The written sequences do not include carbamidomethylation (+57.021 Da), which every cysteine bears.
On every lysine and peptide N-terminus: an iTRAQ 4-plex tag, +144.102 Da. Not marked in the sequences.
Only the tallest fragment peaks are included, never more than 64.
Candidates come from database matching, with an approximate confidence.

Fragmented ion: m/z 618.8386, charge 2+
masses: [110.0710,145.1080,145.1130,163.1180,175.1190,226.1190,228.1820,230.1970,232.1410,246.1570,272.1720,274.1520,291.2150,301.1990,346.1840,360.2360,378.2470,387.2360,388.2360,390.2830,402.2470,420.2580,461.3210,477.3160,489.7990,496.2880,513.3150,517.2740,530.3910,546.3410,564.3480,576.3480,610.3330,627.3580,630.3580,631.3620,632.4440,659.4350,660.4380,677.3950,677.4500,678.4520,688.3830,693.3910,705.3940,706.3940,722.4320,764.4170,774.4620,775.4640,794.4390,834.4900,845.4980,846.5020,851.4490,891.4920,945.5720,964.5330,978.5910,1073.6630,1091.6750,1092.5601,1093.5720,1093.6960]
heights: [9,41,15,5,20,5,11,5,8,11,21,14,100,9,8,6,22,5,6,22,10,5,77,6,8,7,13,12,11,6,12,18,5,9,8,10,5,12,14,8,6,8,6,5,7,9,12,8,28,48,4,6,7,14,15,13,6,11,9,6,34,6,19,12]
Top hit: SNPTESVSK
Est. probability: 0.99
Competing matches: none close
Modified residues: only the fixed ones
Formula: C46[13C]6H89N13[15N]2O19
Bond coverage: 8 of 8
Protein: Motile sperm domain-containing protein 2 (Mospd2, Q9CWP6)
Location: 294-302
Neutral mass: 1235.663 Da
Assignments: y1+ 291.2150 | whole tag 145.1080 | y2+ 378.2470 | y7+ 891.4920 | y4+ 564.3480 | b1+ 232.1410 | b2+ 346.1840 | y2-H2O+ 360.2360 | y4-H2O+ 546.3410 | y3+ 477.3160 | y5+ 693.3910 | y6+ 794.4390

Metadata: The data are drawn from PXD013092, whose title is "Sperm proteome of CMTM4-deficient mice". Sample: Mus musculus. Conditions of this sample: material: sperm; itraq mix: Cmtm4 knockout and wild type. Digestion enzyme: trypsin. Data acquired on Q Exactive.